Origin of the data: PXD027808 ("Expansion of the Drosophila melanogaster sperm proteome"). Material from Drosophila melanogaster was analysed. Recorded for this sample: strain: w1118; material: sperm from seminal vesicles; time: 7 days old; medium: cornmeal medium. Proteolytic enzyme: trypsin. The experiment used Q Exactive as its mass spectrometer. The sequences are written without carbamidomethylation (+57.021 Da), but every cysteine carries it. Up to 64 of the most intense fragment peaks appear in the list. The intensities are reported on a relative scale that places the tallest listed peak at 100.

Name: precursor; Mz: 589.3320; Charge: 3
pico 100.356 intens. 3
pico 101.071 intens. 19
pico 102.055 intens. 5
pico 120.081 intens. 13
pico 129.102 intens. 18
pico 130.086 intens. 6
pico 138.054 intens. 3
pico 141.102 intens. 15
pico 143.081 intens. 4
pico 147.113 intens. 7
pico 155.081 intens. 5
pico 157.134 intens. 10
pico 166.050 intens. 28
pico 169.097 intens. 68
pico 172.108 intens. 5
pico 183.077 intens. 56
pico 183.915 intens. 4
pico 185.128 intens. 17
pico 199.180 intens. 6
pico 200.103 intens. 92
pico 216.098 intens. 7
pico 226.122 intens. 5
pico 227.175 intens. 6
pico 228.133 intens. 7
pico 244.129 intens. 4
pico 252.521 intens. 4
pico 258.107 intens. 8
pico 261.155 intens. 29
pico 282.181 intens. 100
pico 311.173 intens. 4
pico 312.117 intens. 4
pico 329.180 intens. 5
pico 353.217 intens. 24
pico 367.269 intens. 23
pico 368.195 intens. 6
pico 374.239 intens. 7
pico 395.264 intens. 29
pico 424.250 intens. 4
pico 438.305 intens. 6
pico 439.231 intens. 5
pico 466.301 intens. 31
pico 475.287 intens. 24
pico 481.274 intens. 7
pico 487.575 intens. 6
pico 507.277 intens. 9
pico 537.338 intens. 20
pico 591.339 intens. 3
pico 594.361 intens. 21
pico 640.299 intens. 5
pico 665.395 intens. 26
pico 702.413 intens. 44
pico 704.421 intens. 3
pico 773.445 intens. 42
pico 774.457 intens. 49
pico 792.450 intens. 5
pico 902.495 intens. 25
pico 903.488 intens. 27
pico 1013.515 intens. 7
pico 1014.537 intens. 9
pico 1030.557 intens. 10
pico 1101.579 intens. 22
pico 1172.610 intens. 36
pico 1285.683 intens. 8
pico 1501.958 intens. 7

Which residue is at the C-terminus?
The residue is lysine (K).

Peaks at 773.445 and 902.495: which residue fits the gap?
Taking the difference yields 129.050, in agreement with glutamate (E), residue mass 129.043.

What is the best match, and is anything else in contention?
1. AQPALIAAQEALNTLNK - 99%

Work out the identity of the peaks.
147.11 = y(1); 261.16 = y(2); 374.24 = y(3); 475.29 = y(4); 702.41 = y(6); 773.45 = y(7); 902.50 = y(8); 1030.56 = y(9); 1101.58 = y(10); 1172.61 = y(11); 200.10 = b(2); 368.20 = b(4); 481.27 = b(5); 594.36 = b(6); 665.40 = b(7); 129.10 = y(1)-18; 130.09 = y(1)-17; 244.13 = y(2)-17; 1013.52 = y(9)-17; 183.08 = b(2)-17; 172.11 = a(2); 141.10 = PA-28 internal; 143.08 = AA internal; 157.13 = AL-28 internal; 169.10 = PA internal; 185.13 = AL internal; 199.18 = LI-28 internal; 216.10 = NT internal; 227.18 = LI internal; 228.13 = LN internal; 258.11 = QE internal; 282.18 = PAL internal; 311.17 = LNT-18 internal; 329.18 = LNT internal; 395.26 = PALI internal; 466.30 = PALIA internal; 537.34 = PALIAA internal; 101.07 = imm(Q); 102.06 = imm(E)

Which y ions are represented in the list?
y1, y2, y3, y4, y6, y7, y8, y9, y10 and y11.